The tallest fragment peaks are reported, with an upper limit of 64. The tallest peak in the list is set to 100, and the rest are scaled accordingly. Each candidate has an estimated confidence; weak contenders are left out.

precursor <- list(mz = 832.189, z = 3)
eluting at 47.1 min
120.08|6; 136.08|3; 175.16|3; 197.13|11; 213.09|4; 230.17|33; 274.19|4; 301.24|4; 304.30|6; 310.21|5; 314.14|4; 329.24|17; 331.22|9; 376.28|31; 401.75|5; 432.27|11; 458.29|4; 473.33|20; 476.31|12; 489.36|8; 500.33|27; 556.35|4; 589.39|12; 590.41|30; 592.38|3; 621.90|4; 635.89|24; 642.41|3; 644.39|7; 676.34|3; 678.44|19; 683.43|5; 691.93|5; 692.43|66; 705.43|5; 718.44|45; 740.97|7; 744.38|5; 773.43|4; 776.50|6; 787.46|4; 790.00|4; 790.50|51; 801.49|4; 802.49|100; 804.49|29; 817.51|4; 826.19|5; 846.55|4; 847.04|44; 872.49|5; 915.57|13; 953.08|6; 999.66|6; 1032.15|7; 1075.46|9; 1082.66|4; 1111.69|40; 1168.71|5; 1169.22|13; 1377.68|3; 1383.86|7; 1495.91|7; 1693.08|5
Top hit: [TMT6plex]-TTPLK[TMT6plex]PSSLPVIPDTIK[TMT6plex] (confident, 99%)
PTMs: a TMT 6/10/11-plex tag on the N-terminus, a TMT 6/10/11-plex tag on K5 and a TMT 6/10/11-plex tag on K17
Molecular formula: C107[13C]12H203N22[15N]3O31
Monoisotopic mass: 2493.5390 Da
Share of listed intensity explained: 69%
Peak labels: 802.49 is y(5), 692.43 is b(9) 2+, 790.50 is b(11) 2+, 847.04 is b(12) 2+, 1111.69 is y(8), 230.17 is tag ion, 376.28 is y(1), 590.41 is y(3), 500.33 is b(5) 2+, 635.89 is b(8) 2+, 915.57 is y(6), 432.27 is b(2), 197.13 is int PV, 331.22 is b(1), 489.36 is y(2), 740.97 is b(10) 2+, 1032.15 is y(15) 2+, 1495.91 is y(12), 1383.86 is b(9), 953.08 is b(14) 2+, 999.66 is b(5), 826.19 is parent-H2O 3+, 401.75 is y(5) 2+, 683.43 is b(9)-H2O 2+, 1693.08 is b(12), 310.21 is int LPV, 705.43 is y(4), 556.35 is y(8) 2+, 1082.66 is y(16) 2+, 458.29 is y(6) 2+, 314.14 is int PDT, 213.09 is int PD, 592.38 is b(7) 2+, 642.41 is b(4)

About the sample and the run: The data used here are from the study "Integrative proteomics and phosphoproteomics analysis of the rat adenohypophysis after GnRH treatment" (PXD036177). The biological source of the sample is Rattus norvegicus. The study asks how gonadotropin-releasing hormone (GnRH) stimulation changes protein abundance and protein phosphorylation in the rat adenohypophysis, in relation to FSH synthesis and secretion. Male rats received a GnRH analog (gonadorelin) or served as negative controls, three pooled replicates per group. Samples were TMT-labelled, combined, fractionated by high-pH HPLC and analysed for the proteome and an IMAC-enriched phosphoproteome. Conditions of this sample: material: adenohypophysis; multiplexed conditions: negative control and GnRH (gonadorelin) treated. Enzymatic digestion was performed using trypsin. Instrument: Q Exactive HF, HCD.